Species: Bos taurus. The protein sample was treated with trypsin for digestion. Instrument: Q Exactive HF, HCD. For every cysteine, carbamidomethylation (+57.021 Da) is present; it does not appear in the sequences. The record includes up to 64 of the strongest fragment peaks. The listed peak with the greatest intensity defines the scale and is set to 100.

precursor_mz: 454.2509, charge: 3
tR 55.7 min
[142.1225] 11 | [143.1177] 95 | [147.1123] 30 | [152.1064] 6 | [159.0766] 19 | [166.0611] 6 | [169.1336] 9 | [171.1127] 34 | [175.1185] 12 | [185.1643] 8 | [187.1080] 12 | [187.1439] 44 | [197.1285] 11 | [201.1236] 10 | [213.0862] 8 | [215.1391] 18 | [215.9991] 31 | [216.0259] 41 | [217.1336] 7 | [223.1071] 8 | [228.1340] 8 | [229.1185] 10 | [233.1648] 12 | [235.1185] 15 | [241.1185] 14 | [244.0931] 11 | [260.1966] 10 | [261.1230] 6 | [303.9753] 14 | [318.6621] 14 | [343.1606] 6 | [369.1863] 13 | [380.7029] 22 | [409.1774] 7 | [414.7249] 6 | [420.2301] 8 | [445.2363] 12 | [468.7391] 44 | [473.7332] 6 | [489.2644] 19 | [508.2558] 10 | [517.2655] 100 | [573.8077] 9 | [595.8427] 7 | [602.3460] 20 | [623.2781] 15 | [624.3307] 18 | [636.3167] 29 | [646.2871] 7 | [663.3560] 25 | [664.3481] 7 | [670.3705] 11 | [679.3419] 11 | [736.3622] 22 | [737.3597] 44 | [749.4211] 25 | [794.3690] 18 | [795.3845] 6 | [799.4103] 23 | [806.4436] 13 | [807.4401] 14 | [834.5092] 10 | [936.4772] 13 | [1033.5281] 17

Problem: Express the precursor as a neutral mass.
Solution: Subtract 1.00728 from the m/z and multiply the result by 3: 1359.731 Da.

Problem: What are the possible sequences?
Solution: LTLPHEHLCLK
Reliability: 0.99

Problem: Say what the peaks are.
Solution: 517.2655 -> y8²⁺, 468.7391 -> y7²⁺, 187.1439 -> a2, 147.1123 -> y1, 799.4103 -> y6, 215.1391 -> b2, 624.3307 -> y10²⁺, 1033.5281 -> y8, 936.4772 -> y7, 197.1285 -> b2-H2O, 670.3705 -> y5, 508.2558 -> y8-H2O²⁺, 260.1966 -> y2, 573.8077 -> y9²⁺, 420.2301 -> y3, 414.7249 -> b7²⁺

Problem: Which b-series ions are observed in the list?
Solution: b2 and b7.